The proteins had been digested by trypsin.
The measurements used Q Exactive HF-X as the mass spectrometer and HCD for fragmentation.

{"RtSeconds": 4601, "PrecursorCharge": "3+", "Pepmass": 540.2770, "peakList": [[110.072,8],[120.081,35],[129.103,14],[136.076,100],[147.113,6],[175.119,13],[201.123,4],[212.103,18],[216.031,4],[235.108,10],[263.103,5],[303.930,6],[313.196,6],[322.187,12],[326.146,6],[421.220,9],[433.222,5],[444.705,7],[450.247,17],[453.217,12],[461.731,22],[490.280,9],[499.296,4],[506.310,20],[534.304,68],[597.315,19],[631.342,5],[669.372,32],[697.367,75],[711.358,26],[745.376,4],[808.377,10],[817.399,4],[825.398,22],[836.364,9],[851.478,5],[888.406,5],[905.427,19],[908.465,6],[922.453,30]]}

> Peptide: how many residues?
12 residues in total.

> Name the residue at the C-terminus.
The residue is arginine (R).

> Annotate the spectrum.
{"y_1": 175.119, "y_2": 322.187, "y_3": 450.247, "y_4": 597.315, "y_5": 711.358, "y_6": 825.398, "y_7": 922.453, "y_7 2+": 461.731, "b_3": 421.220, "b_4": 534.304, "b_5": 697.367, "b_7": 908.465, "y_3-NH3": 433.222, "y_6-NH3": 808.377, "y_7-NH3": 905.427, "y_7-NH3 2+": 453.217, "a_4": 506.310, "a_5": 669.372, "internal PN": 212.103, "internal PNN": 326.146, "Imm-F": 120.081, "Imm-Y": 136.076}

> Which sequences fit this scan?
{"RYTLYPNNFQFR": "confident"}